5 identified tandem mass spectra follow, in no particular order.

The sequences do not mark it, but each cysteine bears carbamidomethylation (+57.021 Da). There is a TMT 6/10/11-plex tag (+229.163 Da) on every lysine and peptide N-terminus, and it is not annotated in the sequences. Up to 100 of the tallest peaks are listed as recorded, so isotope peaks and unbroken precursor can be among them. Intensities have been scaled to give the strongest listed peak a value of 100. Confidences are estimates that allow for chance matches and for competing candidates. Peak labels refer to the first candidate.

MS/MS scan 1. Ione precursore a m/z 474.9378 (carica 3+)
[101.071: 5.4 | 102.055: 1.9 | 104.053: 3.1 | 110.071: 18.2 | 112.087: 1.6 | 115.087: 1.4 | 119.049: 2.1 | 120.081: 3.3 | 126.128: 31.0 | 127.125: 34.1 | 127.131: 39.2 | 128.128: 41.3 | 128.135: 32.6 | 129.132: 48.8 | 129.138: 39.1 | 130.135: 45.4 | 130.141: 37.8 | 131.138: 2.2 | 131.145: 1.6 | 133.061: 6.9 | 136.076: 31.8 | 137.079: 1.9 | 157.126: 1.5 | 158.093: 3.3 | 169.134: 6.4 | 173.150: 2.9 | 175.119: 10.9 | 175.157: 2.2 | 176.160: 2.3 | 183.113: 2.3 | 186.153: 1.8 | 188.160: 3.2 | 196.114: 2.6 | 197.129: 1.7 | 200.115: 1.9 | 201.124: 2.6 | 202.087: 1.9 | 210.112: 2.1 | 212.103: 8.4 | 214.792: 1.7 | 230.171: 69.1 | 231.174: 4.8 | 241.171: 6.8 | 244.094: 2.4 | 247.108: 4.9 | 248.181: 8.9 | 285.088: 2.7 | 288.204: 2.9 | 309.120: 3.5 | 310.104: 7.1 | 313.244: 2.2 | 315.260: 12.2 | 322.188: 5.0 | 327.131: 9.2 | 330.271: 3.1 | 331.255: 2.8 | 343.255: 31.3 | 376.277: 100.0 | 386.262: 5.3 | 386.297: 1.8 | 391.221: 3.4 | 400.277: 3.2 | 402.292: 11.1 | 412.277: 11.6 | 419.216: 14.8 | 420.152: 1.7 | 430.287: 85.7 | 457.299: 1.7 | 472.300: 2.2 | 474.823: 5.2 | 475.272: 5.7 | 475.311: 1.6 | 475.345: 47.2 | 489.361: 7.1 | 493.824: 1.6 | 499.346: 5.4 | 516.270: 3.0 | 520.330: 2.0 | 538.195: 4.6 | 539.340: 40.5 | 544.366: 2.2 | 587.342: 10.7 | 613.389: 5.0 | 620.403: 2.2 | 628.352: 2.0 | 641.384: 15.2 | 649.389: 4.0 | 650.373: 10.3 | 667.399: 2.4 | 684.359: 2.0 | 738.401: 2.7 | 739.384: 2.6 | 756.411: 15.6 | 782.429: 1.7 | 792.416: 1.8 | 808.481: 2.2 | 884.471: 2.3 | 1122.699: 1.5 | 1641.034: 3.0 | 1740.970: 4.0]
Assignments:
376.277 → y1
539.340 → y2
667.399 → y3
782.429 → y4
343.255 → b1
430.287 → b2
641.384 → b4
756.411 → b5
884.471 → b6
649.389 → y3-H2O
650.373 → y3-NH3
412.277 → b2-H2O
738.401 → b5-H2O
739.384 → b5-NH3
315.260 → a1
402.292 → a2
499.346 → a3
613.389 → a4
212.103 → int. PN
244.094 → int. DQ
327.131 → int. PND
101.071 → immonium Q
136.076 → immonium Y
230.171 → tag ion
126.128 → reporter ion
127.125 → reporter ion
127.131 → reporter ion
128.128 → reporter ion
128.135 → reporter ion
129.132 → reporter ion
129.138 → reporter ion
130.135 → reporter ion
130.141 → reporter ion
131.138 → reporter ion
131.145 → reporter ion
137.079 → immonium Y isotope
231.174 → tag ion isotope
Possible identities: {"LSPNDQYK": "99%"}
Precursor error: -0.3 ppm | From protein: NADH dehydrogenase [ubiquinone] 1 alpha subcomplex subunit 4-like 2 (NDUFA4L2, Q9NRX3)

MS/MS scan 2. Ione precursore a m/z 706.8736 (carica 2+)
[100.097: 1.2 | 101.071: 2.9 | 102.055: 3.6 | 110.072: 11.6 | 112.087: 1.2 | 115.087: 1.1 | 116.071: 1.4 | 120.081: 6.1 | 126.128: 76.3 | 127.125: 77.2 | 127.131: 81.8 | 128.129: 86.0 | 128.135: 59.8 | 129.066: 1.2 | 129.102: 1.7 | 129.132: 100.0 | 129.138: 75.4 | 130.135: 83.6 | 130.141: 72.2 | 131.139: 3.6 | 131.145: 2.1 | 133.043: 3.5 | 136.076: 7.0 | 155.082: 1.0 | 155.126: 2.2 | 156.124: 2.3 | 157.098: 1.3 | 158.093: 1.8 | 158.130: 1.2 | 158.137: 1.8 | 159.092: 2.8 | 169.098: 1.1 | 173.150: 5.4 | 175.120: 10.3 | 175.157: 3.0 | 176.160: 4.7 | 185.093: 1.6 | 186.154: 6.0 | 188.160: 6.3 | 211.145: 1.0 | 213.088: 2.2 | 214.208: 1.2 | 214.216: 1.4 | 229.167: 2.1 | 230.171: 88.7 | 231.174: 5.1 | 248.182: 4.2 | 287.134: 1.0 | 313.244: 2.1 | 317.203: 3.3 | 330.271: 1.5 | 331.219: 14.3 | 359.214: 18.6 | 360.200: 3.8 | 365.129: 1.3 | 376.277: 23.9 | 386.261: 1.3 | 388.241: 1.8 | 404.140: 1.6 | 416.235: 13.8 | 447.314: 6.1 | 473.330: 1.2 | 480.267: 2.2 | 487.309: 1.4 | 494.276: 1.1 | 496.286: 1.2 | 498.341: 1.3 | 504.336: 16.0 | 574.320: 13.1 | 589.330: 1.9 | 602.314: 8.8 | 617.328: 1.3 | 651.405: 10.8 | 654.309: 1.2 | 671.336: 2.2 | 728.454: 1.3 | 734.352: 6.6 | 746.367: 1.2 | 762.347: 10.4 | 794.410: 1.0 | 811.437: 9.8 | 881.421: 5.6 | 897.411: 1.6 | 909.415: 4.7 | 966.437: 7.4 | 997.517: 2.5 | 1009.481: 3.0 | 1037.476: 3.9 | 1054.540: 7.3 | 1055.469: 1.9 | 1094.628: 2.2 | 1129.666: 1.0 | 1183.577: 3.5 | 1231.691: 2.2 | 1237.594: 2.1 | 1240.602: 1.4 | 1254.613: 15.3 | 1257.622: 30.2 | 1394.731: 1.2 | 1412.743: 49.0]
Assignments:
376.277 → y1
447.314 → y2
504.336 → y3
651.405 → y4
811.437 → y5
997.517 → y6
1054.540 → y7
359.214 → b1
416.235 → b2
602.314 → b3
762.347 → b4
909.415 → b5
966.437 → b6
1037.476 → b7
487.309 → y3-NH3
794.410 → y5-NH3
331.219 → a1
388.241 → a2
574.320 → a3
734.352 → a4
881.421 → a5
1009.481 → a7
1412.743 → p
365.129 → int. CFG
404.140 → int. GWC
102.055 → immonium E
120.081 → immonium F
133.043 → immonium C(cam)
159.092 → immonium W
230.171 → tag ion
126.128 → reporter ion
127.125 → reporter ion
127.131 → reporter ion
128.129 → reporter ion
128.135 → reporter ion
129.132 → reporter ion
129.138 → reporter ion
130.135 → reporter ion
130.141 → reporter ion
131.139 → reporter ion
131.145 → reporter ion
231.174 → tag ion isotope
Possible identities: {"EGWCFGAK": "99%"}
Precursor error: +0.2 ppm | From protein: Proline dehydrogenase 1, mitochondrial (PRODH, O43272)

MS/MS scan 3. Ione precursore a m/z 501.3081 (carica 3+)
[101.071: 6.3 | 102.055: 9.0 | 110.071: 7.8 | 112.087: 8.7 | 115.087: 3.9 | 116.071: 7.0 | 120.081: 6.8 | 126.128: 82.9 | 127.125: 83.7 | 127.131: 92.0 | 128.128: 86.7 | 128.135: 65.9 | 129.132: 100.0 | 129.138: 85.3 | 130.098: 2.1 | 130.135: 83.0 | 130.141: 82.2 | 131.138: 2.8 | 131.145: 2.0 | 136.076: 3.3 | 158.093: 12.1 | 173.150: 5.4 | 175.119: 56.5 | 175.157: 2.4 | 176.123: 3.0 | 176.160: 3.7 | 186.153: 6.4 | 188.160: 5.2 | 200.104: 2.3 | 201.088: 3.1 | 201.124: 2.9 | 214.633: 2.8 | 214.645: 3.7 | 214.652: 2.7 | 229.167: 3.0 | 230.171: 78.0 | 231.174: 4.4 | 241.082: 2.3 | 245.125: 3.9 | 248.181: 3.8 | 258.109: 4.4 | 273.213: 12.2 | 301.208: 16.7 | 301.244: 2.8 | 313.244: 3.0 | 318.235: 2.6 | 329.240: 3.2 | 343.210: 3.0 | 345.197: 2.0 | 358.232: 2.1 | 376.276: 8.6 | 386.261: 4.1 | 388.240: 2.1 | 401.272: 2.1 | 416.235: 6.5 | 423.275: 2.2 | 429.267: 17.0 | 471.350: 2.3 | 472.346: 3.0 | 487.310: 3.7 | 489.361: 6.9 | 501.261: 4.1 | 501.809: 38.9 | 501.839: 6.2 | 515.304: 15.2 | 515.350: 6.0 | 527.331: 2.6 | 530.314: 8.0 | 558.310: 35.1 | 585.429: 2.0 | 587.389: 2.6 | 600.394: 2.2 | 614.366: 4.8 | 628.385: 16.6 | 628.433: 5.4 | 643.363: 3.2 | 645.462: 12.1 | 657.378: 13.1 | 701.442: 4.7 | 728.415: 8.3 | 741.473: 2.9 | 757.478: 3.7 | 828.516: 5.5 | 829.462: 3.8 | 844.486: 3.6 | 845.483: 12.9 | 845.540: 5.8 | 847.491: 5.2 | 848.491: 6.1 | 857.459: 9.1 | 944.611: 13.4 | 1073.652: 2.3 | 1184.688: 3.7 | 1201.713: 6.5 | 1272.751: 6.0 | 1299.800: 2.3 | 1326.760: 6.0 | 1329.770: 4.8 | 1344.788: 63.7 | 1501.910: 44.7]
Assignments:
175.119 → y1
645.462 → y3
845.540 → y5
423.275 → y5++
944.611 → y6
1073.652 → y7
1201.713 → y8
301.208 → b1
429.267 → b2
558.310 → b3
657.378 → b4
728.415 → b5
857.459 → b6
158.093 → y1-NH3
515.350 → y2-NH3
628.433 → y3-NH3
757.478 → y4-NH3
828.516 → y5-NH3
1184.688 → y8-NH3
273.213 → a1
401.272 → a2
530.314 → a3
829.462 → a6
1501.910 → p
600.394 → int. ELK
101.071 → immonium Q
102.055 → immonium E
112.087 → immonium R-NH3
230.171 → tag ion
126.128 → reporter ion
127.125 → reporter ion
127.131 → reporter ion
128.128 → reporter ion
128.135 → reporter ion
129.132 → reporter ion
129.138 → reporter ion
130.135 → reporter ion
130.141 → reporter ion
131.138 → reporter ion
131.145 → reporter ion
176.123 → y1 isotope
231.174 → tag ion isotope
Possible identities: {"AQEVAELKR": "99%"}
Precursor error: -0.3 ppm | From protein: pre-rRNA 2'-O-ribose RNA methyltransferase FTSJ3 (FTSJ3, Q8IY81)

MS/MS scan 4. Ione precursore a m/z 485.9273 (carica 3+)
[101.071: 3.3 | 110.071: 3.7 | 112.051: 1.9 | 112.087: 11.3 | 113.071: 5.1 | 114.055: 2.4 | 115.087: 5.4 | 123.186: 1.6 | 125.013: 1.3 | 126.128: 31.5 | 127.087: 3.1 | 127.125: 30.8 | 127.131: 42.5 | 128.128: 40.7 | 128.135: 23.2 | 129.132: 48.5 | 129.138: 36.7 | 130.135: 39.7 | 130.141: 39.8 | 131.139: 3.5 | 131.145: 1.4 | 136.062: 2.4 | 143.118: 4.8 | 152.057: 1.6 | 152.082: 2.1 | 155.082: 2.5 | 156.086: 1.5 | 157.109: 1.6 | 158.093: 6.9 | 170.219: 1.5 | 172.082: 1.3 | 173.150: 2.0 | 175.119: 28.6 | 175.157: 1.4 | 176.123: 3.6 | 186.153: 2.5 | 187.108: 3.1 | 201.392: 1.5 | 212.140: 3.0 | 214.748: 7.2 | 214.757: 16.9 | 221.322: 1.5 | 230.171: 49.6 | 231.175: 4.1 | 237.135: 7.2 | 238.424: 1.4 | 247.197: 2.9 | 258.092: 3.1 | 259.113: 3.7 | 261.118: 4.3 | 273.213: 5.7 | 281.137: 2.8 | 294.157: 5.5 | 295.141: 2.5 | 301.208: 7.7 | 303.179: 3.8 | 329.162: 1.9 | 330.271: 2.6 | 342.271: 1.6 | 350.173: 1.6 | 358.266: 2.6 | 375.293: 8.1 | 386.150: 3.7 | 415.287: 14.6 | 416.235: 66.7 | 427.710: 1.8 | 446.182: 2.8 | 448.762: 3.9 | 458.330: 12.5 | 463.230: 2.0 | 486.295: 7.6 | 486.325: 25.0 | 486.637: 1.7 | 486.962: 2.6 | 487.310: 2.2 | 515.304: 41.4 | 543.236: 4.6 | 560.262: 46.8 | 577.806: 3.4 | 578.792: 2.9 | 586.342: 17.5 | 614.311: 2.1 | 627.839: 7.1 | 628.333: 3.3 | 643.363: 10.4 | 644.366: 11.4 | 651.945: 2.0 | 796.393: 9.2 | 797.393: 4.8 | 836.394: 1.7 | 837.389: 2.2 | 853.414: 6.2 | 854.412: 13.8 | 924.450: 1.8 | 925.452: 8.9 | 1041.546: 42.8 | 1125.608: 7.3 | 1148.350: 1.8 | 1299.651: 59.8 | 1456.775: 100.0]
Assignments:
175.119 → y1
303.179 → y2
560.262 → y4
301.208 → b1
416.235 → b2
515.304 → b3
586.342 → b4
643.363 → b5
448.762 → b7++
157.109 → y1-H2O
158.093 → y1-NH3
446.182 → y3-NH3
543.236 → y4-NH3
350.173 → y5-NH3++
796.393 → y6-NH3
853.414 → y7-NH3
924.450 → y8-NH3
273.213 → a1
386.150 → int. PCQ
101.071 → immonium Q
112.087 → immonium R-NH3
230.171 → tag ion
126.128 → reporter ion
127.125 → reporter ion
127.131 → reporter ion
128.128 → reporter ion
128.135 → reporter ion
129.132 → reporter ion
129.138 → reporter ion
130.135 → reporter ion
130.141 → reporter ion
131.139 → reporter ion
131.145 → reporter ion
176.123 → y1 isotope
231.175 → tag ion isotope
797.393 → y6-NH3 isotope
Possible identities: {"ADVAGPRPCQR": "99%"}
Precursor error: -1.0 ppm | From protein: Smoothelin (SMTN, P53814)

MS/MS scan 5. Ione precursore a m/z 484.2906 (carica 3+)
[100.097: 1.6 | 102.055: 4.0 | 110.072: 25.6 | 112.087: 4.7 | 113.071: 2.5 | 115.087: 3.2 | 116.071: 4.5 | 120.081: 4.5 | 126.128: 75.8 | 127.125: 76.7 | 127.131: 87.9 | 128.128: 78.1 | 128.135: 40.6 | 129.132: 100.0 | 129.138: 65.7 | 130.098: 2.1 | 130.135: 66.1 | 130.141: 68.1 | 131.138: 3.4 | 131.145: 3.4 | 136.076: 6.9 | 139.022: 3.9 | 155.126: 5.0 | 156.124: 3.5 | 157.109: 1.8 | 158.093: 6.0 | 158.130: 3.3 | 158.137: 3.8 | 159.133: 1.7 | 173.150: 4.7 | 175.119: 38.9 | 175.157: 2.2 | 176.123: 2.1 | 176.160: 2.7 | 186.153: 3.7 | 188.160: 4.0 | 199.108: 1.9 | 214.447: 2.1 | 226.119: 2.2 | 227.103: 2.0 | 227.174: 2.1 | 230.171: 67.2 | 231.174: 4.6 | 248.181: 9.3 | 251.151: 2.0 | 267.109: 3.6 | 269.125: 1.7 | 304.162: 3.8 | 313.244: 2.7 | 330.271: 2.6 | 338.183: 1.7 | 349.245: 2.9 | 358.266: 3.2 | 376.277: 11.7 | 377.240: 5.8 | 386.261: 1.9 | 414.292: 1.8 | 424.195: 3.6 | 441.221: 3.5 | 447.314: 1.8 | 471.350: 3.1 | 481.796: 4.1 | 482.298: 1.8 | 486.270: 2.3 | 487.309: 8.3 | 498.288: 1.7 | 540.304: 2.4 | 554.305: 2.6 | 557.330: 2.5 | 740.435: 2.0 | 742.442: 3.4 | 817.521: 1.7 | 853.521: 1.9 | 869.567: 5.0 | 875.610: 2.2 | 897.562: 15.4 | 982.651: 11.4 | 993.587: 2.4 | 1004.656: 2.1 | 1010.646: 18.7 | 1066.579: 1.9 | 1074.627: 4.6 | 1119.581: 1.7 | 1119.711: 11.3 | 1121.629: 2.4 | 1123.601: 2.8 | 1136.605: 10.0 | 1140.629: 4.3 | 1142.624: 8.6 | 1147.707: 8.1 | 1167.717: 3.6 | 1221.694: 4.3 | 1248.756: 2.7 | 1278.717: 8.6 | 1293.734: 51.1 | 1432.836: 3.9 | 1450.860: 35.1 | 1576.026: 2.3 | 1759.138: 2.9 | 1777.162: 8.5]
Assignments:
175.119 → y1
304.162 → y2
441.221 → y3
554.305 → y4
1074.627 → y6
377.240 → b1
540.304 → b2
897.562 → b3
1010.646 → b4
1147.707 → b5
157.109 → y1-H2O
158.093 → y1-NH3
424.195 → y3-NH3
349.245 → a1
869.567 → a3
982.651 → a4
1119.711 → a5
1450.860 → p
102.055 → immonium E
110.072 → immonium H
112.087 → immonium R-NH3
120.081 → immonium F
136.076 → immonium Y
230.171 → tag ion
126.128 → reporter ion
127.125 → reporter ion
127.131 → reporter ion
128.128 → reporter ion
128.135 → reporter ion
129.132 → reporter ion
129.138 → reporter ion
130.135 → reporter ion
130.141 → reporter ion
131.138 → reporter ion
131.145 → reporter ion
176.123 → y1 isotope
231.174 → tag ion isotope
Possible identities: {"FYKLHER": "99%"}
Precursor error: +0.1 ppm

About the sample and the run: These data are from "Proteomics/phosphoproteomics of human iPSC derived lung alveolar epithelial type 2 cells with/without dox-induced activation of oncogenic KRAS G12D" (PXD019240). Species: Homo sapiens. Proteins were cut into peptides with trypsin. What were the spectra measured on? Q Exactive HF-X. These are deconvoluted peaks, so an ion of higher charge, the precursor included, can appear at its 1+ m/z.